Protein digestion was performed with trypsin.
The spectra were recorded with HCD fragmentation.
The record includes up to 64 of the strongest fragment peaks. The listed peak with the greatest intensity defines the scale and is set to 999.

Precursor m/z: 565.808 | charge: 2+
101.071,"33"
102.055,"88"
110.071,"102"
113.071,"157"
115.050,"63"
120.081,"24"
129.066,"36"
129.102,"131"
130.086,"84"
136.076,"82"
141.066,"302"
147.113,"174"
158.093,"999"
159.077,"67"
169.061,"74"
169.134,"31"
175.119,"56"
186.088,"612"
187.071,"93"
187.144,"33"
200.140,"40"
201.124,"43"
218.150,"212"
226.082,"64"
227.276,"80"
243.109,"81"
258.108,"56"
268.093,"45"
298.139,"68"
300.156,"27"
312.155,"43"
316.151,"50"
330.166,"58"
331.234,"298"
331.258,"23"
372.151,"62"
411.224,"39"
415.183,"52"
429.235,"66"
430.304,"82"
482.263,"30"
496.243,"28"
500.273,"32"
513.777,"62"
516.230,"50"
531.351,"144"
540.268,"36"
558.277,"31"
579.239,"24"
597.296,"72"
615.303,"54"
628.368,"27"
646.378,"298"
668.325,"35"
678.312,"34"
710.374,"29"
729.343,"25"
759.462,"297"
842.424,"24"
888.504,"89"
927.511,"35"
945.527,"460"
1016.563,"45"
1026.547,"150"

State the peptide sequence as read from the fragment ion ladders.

The neutral mass of the precursor (m/z 565.808, 2+) is 1129.601 Da.

y ions read from the C-terminal end; the starting point is water plus a proton (19.018):
y1 147.113: +128.095 = K
y2 218.150: +71.037 = A
y3 331.234: +113.084 = L/I
y4 430.304: +99.070 = V
y5 531.351: +101.047 = T
y6 646.378: +115.027 = D
y7 759.462: +113.084 = L/I
y8 888.504: +129.042 = E
y9 945.527: +57.023 = G
y10 1016.563: +71.036 = A
Taking the last y ion from MH+ leaves 114.05 = N

b ladder, read from the N-terminal end, beginning with a proton (1.007):
b2 186.088: +185.081 = a gap (could be A + N, or G + Q, in either order)
b3 243.109: +57.021 = G
b4 372.151: +129.042 = E

The matched sequence, NAGELDTVLAK, has a theoretical mass of 1129.598 Da. Telling L from I takes more than these masses.

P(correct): 0.99
What each peak is: 158.093 = a2; 186.088 = b2; 945.527 = y9; 646.378 = y6; 331.234 = y3; 759.462 = y7; 218.150 = y2; 147.113 = y1; 531.351 = y5; 129.102 = y1-H2O; 187.071 = int GE; 888.504 = y8; 102.055 = Imm-E; 130.086 = y1-NH3; 430.304 = y4; 243.109 = b3; 169.061 = b2-NH3; 298.139 = int DTV-H2O; 159.077 = int GE-CO; 429.235 = int LDTV; 226.082 = b3-NH3; 372.151 = b4; 330.166 = int LDT; 258.108 = int AGE; 415.183 = int GELD; 316.151 = int DTV; 1016.563 = y10; 201.124 = y2-NH3; 312.155 = int LDT-H2O; 200.140 = y2-H2O; 129.066 = int AG; 927.511 = y9-H2O; 101.071 = int AG-CO; 500.273 = y10-NH3^2; 628.368 = y6-H2O; 300.156 = int GEL